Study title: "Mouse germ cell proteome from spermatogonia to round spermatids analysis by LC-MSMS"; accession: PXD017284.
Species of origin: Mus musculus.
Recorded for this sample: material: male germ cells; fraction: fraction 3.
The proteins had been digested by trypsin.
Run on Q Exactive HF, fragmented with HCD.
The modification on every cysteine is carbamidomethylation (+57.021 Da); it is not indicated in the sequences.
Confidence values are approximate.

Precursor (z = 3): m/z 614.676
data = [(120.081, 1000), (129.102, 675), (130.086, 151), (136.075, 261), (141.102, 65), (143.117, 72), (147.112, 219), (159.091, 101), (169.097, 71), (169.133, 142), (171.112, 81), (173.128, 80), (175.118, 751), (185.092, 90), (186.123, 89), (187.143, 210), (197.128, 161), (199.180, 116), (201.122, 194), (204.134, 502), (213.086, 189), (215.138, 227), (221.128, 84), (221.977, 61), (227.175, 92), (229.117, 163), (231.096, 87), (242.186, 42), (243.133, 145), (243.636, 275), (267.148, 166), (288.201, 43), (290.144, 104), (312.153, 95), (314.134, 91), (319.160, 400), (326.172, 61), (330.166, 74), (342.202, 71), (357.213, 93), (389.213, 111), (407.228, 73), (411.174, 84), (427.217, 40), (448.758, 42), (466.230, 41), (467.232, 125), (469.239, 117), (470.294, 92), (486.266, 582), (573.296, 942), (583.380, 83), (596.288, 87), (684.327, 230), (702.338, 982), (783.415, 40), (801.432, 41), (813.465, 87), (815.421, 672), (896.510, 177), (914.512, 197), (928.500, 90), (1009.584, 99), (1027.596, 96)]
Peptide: LKDLLTETLLESPVDR
Confidence: high
Also possible: nothing close
Modifications: none | Theoretical neutral mass: 1841.0146 Da | Cleavages seen: 13 of 15 | From protein: Condensin-2 complex subunit G2 (Ncapg2, Q6DFV1) | Protein's organism: Mus musculus | Measured neutral mass: 1841.006 Da
Annotated peaks: 169.13 int PV-CO, 175.12 y1, 185.09 int SP, 187.14 int LT-CO, 197.13 int PV, 199.18 int LL-CO, 201.12 int DL-CO, 213.09 int TE-H2O, 215.14 int LT, 227.18 int LL, 229.12 int DL, 231.10 int TE, 242.19 b2, 243.13 int LE, 243.64 y4^2, 290.14 y2, 312.15 int PVD, 314.13 int ESP, 330.17 int LES, 342.20 int DLL, 357.21 b3, 389.21 y3, 427.22 int LESP, 448.76 b8-H2O^2, 469.24 y4-NH3, 470.29 b4, 486.27 y4, 573.30 y5, 583.38 b5, 684.33 y6-H2O, 702.34 y6, 813.47 b7, 815.42 y7, 896.51 b8-H2O, 914.51 b8, 928.50 y8, 1009.58 b9-H2O, 1027.60 b9